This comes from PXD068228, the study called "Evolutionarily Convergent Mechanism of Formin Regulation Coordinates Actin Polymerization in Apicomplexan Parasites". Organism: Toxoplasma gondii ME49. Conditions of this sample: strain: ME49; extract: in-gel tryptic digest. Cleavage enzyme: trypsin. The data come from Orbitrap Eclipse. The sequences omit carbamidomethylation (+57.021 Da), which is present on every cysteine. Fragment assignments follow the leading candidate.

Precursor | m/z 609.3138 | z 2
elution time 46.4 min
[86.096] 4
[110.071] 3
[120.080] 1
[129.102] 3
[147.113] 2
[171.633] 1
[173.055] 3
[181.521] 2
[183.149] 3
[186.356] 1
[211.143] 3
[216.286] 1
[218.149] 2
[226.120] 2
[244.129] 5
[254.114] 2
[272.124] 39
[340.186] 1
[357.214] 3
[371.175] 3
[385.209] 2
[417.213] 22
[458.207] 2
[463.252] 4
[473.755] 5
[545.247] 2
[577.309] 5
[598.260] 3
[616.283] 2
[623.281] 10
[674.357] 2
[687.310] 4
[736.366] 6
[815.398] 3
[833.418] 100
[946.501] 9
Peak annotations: {"147.113": "y1 +K", "218.149": "y2 +A", "463.252": "y5 +SSA", "623.281": "y6 +C", "736.366": "y7 +L", "833.418": "y8 +P", "417.213": "y8(2+)", "946.501": "y9 +L", "473.755": "y9(2+)", "173.055": "b2 +GD", "272.124": "b3 +V", "385.209": "b4 +L", "129.102": "y1-H2O", "254.114": "b3-H2O", "244.129": "a3", "357.214": "a4", "183.149": "int LP-CO", "211.143": "int LP", "371.175": "int PLC", "458.207": "int PLCS", "86.096": "imm L/I"}
Possible peptides:
1. GDVLPLCSSAAK | about even
2. GDVLPICSSAAK | about even
The I/L forms fit the peaks equally well.
Measured neutral mass: 1216.613 Da